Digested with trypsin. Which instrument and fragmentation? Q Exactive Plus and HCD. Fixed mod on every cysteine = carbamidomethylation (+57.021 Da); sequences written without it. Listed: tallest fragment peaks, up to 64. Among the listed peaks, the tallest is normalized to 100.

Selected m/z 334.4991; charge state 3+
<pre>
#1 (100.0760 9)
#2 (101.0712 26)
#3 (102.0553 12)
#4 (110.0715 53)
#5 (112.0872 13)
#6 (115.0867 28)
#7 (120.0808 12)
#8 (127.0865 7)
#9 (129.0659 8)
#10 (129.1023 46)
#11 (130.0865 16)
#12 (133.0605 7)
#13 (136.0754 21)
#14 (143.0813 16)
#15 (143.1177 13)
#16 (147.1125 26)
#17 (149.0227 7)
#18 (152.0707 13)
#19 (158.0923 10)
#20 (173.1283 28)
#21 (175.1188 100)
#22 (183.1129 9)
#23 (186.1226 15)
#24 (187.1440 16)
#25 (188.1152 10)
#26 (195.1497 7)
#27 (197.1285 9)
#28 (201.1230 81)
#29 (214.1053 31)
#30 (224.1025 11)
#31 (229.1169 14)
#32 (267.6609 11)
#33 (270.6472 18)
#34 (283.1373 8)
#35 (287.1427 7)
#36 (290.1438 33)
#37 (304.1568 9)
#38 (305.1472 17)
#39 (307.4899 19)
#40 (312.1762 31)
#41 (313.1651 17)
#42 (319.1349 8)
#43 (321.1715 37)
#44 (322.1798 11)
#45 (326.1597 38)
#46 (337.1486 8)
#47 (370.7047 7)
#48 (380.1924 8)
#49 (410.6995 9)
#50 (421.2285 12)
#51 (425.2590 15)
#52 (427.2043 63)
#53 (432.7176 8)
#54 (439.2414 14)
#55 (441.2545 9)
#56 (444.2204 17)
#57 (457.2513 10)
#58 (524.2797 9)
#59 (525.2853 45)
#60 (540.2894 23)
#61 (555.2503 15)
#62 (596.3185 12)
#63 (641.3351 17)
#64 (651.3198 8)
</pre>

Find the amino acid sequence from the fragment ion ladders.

With m/z 334.4991 and charge 3+, the precursor has a neutral mass of 1000.475 Da.

y series | from C-terminus | start H2O + H+ (19.018):
y1 175.1188: +156.1010 = R
y2 290.1438: +115.0250 = D
y3 427.2043: +137.0605 = H
y4 540.2894: +113.0851 = L/I
y5 641.3351: +101.0457 = T
Difference between MH+ and the last y ion: 360.15 = a stretch that the mass alone does not identify

Putting the steps together: [360.15]TLHDR. This is not a full sequence. Leu and Ile weigh the same, so both are written L.

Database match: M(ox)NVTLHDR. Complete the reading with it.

M(ox)NV weighs 360.147, for the gap of 360.15.
Whole peptide: calculated 1000.476 Da, measured 1000.475.

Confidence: firm, 99%
Peak assignments: 110.07: immonium H, 112.09: immonium R-NH3, 158.09: y1-NH3, 175.12: y1, 214.11: y3^2+, 270.65: y4^2+, 290.14: y2, 313.17: parent-CH4SO^3+, 321.17: y5^2+, 370.70: y6^2+, 427.20: y3, 540.29: y4, 641.34: y5